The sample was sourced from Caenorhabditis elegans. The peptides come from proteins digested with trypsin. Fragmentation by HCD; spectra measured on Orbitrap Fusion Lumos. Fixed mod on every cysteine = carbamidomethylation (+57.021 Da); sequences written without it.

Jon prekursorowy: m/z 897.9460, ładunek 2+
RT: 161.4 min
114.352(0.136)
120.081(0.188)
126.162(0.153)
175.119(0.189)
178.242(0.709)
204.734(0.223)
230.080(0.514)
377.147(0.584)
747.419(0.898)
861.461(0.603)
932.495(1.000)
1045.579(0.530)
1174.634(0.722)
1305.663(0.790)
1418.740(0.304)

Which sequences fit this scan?
DNFLMEIANPGAFVTR (0.99)

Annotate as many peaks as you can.
120.08 (imm. F), 175.12 (y1+), 230.08 (b2+), 377.15 (b3+), 747.42 (y7+), 861.46 (y8+), 932.50 (y9+), 1045.58 (y10+), 1174.63 (y11+), 1305.66 (y12+), 1418.74 (y13+)

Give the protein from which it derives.
Glycoside hydrolase family 31 N-terminal domain-containing protein (aagr-4, O17352), residues 880 to 895.

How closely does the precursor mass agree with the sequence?
Calculated m/z 897.9458 implies an error of +0.2 ppm.

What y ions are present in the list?
y1, y7, y8, y9, y10, y11, y12 and y13.